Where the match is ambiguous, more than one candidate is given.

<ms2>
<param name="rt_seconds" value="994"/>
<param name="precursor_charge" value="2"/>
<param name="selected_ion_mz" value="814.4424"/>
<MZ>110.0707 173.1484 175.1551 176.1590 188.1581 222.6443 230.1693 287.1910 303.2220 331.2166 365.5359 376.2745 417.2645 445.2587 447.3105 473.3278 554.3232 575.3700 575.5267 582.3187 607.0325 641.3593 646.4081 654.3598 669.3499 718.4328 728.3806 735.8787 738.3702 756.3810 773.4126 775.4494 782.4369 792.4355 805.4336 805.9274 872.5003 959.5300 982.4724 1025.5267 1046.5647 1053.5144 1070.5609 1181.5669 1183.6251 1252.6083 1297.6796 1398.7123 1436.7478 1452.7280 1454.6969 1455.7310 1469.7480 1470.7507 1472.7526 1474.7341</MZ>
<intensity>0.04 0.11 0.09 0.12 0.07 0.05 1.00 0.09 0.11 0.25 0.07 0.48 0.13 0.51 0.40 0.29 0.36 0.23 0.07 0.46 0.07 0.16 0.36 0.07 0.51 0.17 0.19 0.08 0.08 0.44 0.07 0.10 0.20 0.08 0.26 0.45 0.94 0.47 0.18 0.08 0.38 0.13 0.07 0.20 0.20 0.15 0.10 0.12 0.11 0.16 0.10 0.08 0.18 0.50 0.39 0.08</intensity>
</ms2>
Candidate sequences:
#1 [TMT6plex]-TNHSSPEAQAK[TMT6plex] (confidence 99%)
Molecular formula: C63[13C]8H116N18[15N]2O23
Monoisotopic mass: 1626.8731 Da
Precursor mass error: -1.8 ppm
Backbone bonds with an ion: 10 of 10
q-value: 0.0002
Protein match: non-specific serine/threonine protein kinase (Map4k4, A0A0A6YW53)
Measured neutral mass: 1626.870 Da
Order taken from the database: none
Peak labels:
y1: 376.27
y2: 447.31
y3: 575.37
y4: 646.41
y5: 775.45
y6: 872.50
y7: 959.53
y8: 1046.56
y9: 1183.63
b1: 331.22
b2: 445.26
b3: 582.32
b4: 669.35
b5: 756.38
b7: 982.47
b8: 1053.51
b9: 1181.57
b10: 1252.61
b5-H2O: 738.37
a1: 303.22
a2: 417.26
a3: 554.32
a4: 641.36
precursor-H2O++: 805.43
precursor-NH3++: 805.93
immonium H: 110.07
intact tag: 230.17

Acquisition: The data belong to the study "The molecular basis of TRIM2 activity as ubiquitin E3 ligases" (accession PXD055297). Organisms in this study: Homo sapiens and Mus musculus. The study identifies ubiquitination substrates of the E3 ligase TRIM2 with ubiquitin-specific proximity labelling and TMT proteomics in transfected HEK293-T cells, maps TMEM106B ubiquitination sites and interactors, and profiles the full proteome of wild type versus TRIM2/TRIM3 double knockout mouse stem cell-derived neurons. Sample conditions: method: TMT isobaric labelling, high pH reversed-phase fractionation, nanoLC-MS/MS DDA; fraction: fraction 7. Digestion of the proteins employed trypsin. The experiment used HCD for fragmentation.